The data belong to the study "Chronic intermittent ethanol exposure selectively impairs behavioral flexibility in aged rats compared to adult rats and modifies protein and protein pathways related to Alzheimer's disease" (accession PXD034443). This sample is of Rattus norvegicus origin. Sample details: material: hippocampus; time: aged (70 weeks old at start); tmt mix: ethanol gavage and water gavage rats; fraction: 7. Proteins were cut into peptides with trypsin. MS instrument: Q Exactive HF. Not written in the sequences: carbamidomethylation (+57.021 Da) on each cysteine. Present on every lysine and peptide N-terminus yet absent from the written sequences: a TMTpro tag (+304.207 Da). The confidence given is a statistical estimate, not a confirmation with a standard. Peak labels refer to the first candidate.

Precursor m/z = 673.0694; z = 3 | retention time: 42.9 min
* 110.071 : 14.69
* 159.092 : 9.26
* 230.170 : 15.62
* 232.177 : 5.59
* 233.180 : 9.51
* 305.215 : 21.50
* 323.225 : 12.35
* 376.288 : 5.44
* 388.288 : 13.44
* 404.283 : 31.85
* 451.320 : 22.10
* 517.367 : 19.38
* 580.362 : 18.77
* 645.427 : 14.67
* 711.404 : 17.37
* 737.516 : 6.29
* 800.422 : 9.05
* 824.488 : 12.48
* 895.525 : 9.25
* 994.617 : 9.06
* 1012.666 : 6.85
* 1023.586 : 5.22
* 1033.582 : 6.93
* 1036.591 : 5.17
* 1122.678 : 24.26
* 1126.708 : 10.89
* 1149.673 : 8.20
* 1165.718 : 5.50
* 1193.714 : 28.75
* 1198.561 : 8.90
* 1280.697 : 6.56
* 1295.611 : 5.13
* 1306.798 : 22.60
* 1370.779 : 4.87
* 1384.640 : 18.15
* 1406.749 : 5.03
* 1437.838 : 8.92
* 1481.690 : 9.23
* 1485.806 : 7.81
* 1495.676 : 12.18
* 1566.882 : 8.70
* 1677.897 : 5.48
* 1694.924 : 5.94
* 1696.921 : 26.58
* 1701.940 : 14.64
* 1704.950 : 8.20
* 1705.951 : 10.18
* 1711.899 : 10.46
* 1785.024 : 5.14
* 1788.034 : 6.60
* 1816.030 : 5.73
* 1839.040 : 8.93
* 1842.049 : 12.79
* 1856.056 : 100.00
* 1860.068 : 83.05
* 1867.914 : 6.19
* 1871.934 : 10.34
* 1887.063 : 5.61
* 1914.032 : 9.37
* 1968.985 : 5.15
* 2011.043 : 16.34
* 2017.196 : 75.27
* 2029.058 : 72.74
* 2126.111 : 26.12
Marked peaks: y1 451.320 | y2 580.362 | y3 711.404 | y4 824.488 | y5 895.525 | y6 1023.586 | b1 737.516 | b3 994.617 | b4 1122.678 | b5 1193.714 | b6 1306.798 | b7 1437.838 | b8 1566.882 | a5 1165.718 | parent 2017.196 | tag ion 305.215
Possible sequences: {"KQEQALMEK": "99%"}
Modifications: only the fixed ones | Mass error: +0.2 ppm | Backbone bonds with an ion: 7 of 8 | From protein: Formin-like 2 (Fmnl2, A0ABK0LBX3) | Taxon: Rattus norvegicus | Residues the ladder does not order: Q2-E3